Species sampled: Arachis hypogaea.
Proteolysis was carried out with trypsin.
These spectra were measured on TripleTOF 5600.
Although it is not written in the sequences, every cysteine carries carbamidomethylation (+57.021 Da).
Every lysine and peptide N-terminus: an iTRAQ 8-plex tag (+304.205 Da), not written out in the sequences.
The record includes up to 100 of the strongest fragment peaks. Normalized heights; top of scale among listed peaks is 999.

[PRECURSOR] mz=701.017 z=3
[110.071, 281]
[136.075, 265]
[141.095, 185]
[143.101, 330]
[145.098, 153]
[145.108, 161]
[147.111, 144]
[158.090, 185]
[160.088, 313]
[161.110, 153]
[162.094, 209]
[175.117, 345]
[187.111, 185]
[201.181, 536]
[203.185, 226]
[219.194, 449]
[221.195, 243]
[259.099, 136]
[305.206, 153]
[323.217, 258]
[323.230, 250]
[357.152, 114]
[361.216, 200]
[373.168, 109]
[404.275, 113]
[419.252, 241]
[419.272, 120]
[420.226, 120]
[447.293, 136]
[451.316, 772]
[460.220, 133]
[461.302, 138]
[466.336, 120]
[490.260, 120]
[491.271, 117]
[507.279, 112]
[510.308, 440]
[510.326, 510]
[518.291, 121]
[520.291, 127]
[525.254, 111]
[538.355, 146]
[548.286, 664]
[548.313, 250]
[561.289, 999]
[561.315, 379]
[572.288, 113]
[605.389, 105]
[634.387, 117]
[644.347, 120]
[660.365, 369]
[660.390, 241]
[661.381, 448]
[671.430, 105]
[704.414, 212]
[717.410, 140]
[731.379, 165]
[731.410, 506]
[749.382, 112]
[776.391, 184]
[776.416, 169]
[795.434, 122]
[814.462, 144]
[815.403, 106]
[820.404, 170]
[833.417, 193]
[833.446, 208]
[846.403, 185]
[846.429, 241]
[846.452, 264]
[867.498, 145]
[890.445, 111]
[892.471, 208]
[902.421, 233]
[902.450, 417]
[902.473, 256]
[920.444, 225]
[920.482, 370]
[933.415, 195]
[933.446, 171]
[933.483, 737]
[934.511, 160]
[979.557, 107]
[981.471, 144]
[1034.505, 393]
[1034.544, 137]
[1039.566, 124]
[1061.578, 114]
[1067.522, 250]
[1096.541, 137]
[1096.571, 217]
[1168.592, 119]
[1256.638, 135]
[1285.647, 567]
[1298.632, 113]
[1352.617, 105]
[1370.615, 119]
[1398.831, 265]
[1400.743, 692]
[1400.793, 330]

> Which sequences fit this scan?
NELDGSFTSDAVAESVR (0.99)

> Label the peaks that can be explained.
[(158.090, "y1-NH3"), (175.117, "y1"), (361.216, "y3"), (373.168, "internal LDGS"), (419.252, "b1"), (490.260, "y4"), (520.291, "a2"), (548.286, "b2"), (561.289, "y5"), (644.347, "b3-NH3"), (660.365, "y6"), (661.381, "b3"), (731.410, "y7"), (776.416, "b4"), (815.403, "b5-H2O"), (833.417, "b5"), (846.429, "y8"), (902.450, "b6-H2O"), (920.444, "b6"), (933.446, "y9"), (1034.505, "y10"), (1067.522, "b7"), (1168.592, "b8"), (1352.617, "b10-H2O"), (1370.615, "b10")]